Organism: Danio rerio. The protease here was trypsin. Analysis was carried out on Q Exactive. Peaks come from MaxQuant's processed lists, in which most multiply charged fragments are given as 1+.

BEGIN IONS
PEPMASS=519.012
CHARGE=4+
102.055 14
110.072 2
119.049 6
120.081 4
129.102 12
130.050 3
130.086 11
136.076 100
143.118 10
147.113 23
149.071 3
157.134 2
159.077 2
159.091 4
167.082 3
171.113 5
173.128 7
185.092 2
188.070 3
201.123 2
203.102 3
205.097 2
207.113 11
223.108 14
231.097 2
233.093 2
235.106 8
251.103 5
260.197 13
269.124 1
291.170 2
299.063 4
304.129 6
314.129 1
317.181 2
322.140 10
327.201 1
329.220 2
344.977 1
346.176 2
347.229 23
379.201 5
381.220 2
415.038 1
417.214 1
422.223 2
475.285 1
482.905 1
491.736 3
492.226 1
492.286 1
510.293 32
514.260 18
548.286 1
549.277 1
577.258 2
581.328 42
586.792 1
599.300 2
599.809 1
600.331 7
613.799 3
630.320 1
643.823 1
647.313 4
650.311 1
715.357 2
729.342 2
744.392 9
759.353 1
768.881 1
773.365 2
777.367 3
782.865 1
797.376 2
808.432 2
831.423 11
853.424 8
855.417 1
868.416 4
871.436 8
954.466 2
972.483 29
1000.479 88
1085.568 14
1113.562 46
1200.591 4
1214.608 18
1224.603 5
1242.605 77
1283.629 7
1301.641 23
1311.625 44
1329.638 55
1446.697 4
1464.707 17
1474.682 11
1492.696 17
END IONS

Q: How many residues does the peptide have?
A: Number of residues: 17.

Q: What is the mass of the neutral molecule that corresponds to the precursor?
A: Mass (neutral) 2072.019 Da, computed as (m/z − 1.00728) × 4.

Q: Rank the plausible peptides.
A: ERIDSRNELESYAYSLK (almost certain)

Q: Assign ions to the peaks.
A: 102.055 [a1+] | 129.102 [y1-H2O+] | 130.086 [y1-NH3+] | 136.076 [imm(Y)] | 147.113 [y1+] | 173.128 [SL-CO internal] | 201.123 [SL internal] | 207.113 [YA-CO internal] | 223.108 [SY-CO internal] | 233.093 [SY-H2O internal] | 235.106 [YA internal] | 251.103 [SY internal] | 260.197 [y2+] | 269.124 [b2-NH3+] | 291.170 [y5++] | 304.129 [SYA-H2O internal] | 322.140 [SYA internal] | 329.220 [y3-H2O+] | 347.229 [y3+] | 379.201 [b6++] | 381.220 [b3-H2O+] | 491.736 [b8-H2O++] | 492.226 [b8-NH3++] | 492.286 [y4-H2O+] | 510.293 [y4+] | 514.260 [b4+] | 548.286 [b9-H2O++] | 581.328 [y5+] | 650.311 [y11-NH3++] | 744.392 [y6+] | 773.365 [b13-H2O++] | 831.423 [y7+] | 853.424 [b7-H2O+] | 871.436 [b7+] | 972.483 [a8+] | 1000.479 [b8+] | 1085.568 [a9+] | 1113.562 [b9+] | 1214.608 [a10+] | 1224.603 [b10-H2O+] | 1242.605 [b10+] | 1301.641 [a11+] | 1311.625 [b11-H2O+] | 1329.638 [b11+] | 1464.707 [a12+] | 1474.682 [b12-H2O+] | 1492.696 [b12+]

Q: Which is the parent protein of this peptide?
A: Endoplasmic reticulum chaperone BIP (hspa5, Q7SZD3), residues 555 to 571.

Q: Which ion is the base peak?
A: What appears at m/z 136.076 is imm(Y), namely the immonium ion of tyrosine.